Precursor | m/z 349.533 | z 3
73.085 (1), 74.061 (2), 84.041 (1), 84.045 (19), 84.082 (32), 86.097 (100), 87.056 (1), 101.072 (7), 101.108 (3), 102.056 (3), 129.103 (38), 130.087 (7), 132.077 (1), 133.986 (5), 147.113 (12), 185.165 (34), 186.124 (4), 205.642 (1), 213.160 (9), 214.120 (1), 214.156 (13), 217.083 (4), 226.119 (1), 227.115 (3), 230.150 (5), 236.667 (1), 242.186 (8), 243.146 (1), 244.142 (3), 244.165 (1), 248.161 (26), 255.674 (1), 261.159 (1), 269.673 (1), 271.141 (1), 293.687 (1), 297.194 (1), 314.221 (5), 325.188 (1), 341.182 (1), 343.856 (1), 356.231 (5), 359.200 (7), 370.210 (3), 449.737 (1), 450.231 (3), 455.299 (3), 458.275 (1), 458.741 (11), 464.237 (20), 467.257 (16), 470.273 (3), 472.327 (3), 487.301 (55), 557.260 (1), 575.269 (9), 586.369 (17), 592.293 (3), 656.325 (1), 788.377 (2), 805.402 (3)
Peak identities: [(147.113, "y1 +K"), (74.061, "y1(2+)"), (248.161, "y2 +T"), (464.237, "y4 +SE"), (592.293, "y5 +Q"), (805.402, "y7 +NV"), (467.257, "y8(2+) +K"), (242.186, "b2 +LK"), (356.231, "b3 +N"), (455.299, "b4 +V"), (129.103, "y1-18"), (130.087, "y1-17"), (230.150, "y2-18"), (575.269, "y5-17"), (788.377, "y7-17"), (458.741, "y8-17(2+)"), (343.856, "parent-17(3+)"), (186.124, "NV-28 internal"), (214.120, "NV internal"), (217.083, "SE internal"), (243.146, "KN internal"), (470.273, "KNVQ internal"), (84.045, "immonium E-18"), (84.082, "immonium K-17"), (86.097, "immonium L/I"), (87.056, "immonium N"), (101.072, "immonium Q"), (101.108, "immonium K"), (102.056, "immonium E")]
Leading candidate: LKNVQSETK
Estimated confidence: 99%
Other candidates: none
Monoisotopic mass: 1045.5768 Da
Share of listed intensity explained: 65%
From protein: Helicase-like transcription factor (HLTF, Q14527)
Location: 416-424
Species: Homo sapiens
Neutral mass: 1045.577 Da
Order taken from the database: S6-E7

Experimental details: Sample organism: Homo sapiens. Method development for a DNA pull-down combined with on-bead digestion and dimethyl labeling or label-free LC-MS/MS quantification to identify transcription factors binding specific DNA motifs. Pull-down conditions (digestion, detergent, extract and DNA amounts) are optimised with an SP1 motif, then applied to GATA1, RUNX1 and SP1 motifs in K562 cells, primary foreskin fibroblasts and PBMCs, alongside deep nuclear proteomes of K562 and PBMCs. The digesting enzyme was trypsin. Dissociation method: HCD.